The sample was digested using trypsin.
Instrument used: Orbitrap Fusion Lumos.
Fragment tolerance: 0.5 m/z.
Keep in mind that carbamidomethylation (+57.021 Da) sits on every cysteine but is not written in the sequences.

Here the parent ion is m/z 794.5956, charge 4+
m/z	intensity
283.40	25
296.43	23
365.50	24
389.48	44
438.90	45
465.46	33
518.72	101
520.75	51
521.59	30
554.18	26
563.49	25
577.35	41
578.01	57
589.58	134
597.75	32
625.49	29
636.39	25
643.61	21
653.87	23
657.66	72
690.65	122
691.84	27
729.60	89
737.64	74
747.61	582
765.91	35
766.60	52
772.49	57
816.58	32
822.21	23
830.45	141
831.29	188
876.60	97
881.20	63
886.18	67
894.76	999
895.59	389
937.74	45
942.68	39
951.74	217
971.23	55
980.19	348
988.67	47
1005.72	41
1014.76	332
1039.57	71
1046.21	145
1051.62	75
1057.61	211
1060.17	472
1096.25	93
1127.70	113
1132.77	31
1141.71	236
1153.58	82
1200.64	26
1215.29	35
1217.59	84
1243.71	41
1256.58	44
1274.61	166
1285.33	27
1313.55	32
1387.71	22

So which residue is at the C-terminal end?
Arginine, i.e. R.

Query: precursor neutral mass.
First m/z − 1.00728, then × 4: 3174.353 Da.

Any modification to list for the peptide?
No.

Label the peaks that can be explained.
y3 at 389.48, b4 at 465.46, y4 at 518.72, y5 at 589.58, b5 at 625.49, b11^2+ at 657.66, y6 at 690.65, y6 isotope at 691.84, y7-18 at 729.60, b12^2+ at 737.64, y7 at 747.61, b13^2+ at 765.91, b6 at 772.49, b14^2+ at 830.45, y8-18 at 876.60, y8 at 894.76, y8 isotope at 895.59, b16^2+ at 951.74, b17^2+ at 980.19, y9 at 1057.61, b18^2+ at 1060.17, b19^2+ at 1141.71, b10 at 1153.58, b20^2+ at 1215.29, y10 at 1217.59, b21^2+ at 1243.71, y11 at 1274.61, b11 at 1313.55, y12 at 1387.71

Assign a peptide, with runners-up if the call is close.
  NRGHCFGPNICCGEELGCYFGTAETLR (near certain)

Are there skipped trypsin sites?
1 left uncut: after R2.

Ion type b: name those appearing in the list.
b4, b5, b6, b10, b11, b12, b13, b14, b16, b17, b18, b19, b20 and b21.

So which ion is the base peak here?
m/z 894.76 is labelled y8, which refers to the last 8 residues (FGTAETLR), charge 1+.